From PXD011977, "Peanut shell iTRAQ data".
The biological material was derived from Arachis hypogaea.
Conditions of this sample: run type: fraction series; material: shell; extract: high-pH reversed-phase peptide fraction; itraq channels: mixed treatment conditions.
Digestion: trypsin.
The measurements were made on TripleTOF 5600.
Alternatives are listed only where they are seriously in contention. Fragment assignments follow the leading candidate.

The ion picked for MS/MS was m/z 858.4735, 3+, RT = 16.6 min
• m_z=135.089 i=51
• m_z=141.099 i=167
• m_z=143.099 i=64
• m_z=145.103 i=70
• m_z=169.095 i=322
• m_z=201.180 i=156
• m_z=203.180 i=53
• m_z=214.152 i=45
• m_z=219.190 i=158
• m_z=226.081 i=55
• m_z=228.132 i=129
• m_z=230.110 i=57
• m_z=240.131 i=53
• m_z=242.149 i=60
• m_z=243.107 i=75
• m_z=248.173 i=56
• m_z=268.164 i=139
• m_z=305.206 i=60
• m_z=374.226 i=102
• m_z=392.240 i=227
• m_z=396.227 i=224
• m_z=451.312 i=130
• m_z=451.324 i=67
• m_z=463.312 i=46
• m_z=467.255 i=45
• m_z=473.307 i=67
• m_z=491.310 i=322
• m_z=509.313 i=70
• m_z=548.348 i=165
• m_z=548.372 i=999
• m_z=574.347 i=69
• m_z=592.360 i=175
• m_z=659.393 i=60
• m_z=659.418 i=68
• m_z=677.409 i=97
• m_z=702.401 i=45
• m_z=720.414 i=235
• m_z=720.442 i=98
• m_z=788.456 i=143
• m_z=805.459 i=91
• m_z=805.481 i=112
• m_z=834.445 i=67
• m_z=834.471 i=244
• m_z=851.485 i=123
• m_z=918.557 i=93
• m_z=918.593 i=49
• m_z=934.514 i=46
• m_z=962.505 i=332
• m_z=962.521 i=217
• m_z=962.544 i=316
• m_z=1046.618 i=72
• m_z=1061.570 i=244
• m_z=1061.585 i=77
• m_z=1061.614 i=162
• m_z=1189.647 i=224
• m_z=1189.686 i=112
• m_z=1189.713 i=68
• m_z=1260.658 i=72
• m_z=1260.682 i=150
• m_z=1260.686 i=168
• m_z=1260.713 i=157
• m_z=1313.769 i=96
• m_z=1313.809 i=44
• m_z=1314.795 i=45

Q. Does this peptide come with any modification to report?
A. Yes - an iTRAQ 8-plex tag on the N-terminus and an iTRAQ 8-plex tag on K18.

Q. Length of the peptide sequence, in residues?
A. Residues: 18.

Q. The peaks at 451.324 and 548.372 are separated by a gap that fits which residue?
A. With a residue mass of 97.053, proline (P) matches the gap of 97.048.

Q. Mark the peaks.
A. 451.324 y1 +K(+304.21), 548.372 y2 +P, 677.409 y3 +E, 805.481 y4 +Q, 918.557 y5 +I, 1046.618 y6 +Q, 1313.769 y9 +PAV, 392.240 b1 +(+304.21)-S, 491.310 b2 +V, 592.360 b3 +T, 720.414 b4 +Q, 834.471 b5 +N, 962.521 b6 +Q, 1061.585 b7 +V, 1189.647 b8 +Q, 1260.686 b9 +A, 659.393 y3-H2O, 788.456 y4-NH3, 473.307 b2-H2O, 574.347 b3-H2O, 702.401 b4-H2O, 463.312 a2, 228.132 QV internal, 242.149 QI internal, 243.107 QN internal, 268.164 PAV internal, 396.227 VQAP internal

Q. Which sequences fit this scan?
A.
  (+304.21)-SVTQNQVQAPAVQIQEPK(+304.21), 99%